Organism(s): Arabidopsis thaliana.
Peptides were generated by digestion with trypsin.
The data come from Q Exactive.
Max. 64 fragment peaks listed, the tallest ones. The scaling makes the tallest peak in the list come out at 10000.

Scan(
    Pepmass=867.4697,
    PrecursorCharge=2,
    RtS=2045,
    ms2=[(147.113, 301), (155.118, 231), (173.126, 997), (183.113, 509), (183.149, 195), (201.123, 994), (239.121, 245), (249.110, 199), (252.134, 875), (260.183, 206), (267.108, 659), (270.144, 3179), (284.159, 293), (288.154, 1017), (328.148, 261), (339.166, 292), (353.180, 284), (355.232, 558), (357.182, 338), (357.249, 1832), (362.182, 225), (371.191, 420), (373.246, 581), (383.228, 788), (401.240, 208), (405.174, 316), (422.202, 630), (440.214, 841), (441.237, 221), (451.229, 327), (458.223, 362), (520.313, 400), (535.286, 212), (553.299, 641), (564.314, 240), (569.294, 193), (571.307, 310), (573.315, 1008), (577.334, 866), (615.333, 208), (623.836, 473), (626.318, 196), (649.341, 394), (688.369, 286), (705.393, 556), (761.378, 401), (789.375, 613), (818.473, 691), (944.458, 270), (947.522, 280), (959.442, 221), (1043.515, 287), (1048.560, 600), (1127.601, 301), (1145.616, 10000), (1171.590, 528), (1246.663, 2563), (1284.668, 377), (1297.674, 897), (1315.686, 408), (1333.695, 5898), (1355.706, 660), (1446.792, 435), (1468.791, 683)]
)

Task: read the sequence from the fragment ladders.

A precursor at m/z 867.4697 with charge 2+ means a neutral mass of 1732.925 Da.

y series, C-terminal residue first, counted from water plus a proton (19.018):
y1 147.113: +128.095 = K
y3 357.249: +210.136 = possibly L/I + P (order not shown)
y4 520.313: +163.064 = Y
y5 577.334: +57.021 = G
y6 705.393: +128.059 = Q
y7 818.473: +113.080 = L/I
y8 947.522: +129.049 = E
y9 1048.560: +101.038 = T
y10 1145.616: +97.056 = P
y11 1246.663: +101.047 = T
y12 1333.695: +87.032 = S
y13 1446.792: +113.097 = L/I
Spacing between the final y ion and MH+: 287.14 = possibly M + R, or T + W (order not shown)

Start at 1.007 (a proton) and follow the b series from the N-terminus:
b2 201.123: +200.116 = possibly L/I + S, or T + V (order not shown)
b3 288.154: +87.031 = S
b4 401.240: +113.086 = L/I

Together the steps give [200.116]SLSTPTELQGY[210.136]K, with each open stretch written as its mass. L = Leu or Ile.

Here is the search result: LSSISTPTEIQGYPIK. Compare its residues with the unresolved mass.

LS weighs 200.116, for the gap of 200.116.
PI weighs 210.137, for the gap of 210.136.
Its calculated mass is 1732.925 Da, and the precursor gives 1732.925.

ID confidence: high, 99%
Fragment matches: 147.11 (y1 +K) | 357.25 (y3 +PI) | 520.31 (y4 +Y) | 577.33 (y5 +G) | 705.39 (y6 +Q) | 818.47 (y7 +I) | 947.52 (y8 +E) | 1048.56 (y9 +T) | 1145.62 (y10 +P) | 573.32 (y10 2+) | 1246.66 (y11 +T) | 623.84 (y11 2+) | 1333.70 (y12 +S) | 1446.79 (y13 +I) | 201.12 (b2 +LS) | 288.15 (b3 +S) | 401.24 (b4 +I) | 688.37 (y6-NH3) | 1127.60 (y10-H2O) | 564.31 (y10-H2O 2+) | 1315.69 (y12-H2O) | 183.11 (b2-H2O) | 270.14 (b3-H2O) | 383.23 (b4-H2O) | 571.31 (b6-H2O) | 173.13 (a2) | 373.25 (a4) | 328.15 (internal PTE) | 353.18 (internal EIQ-H2O) | 371.19 (internal EIQ) | 441.24 (internal PTEI) | 569.29 (internal PTEIQ) | 626.32 (internal PTEIQG)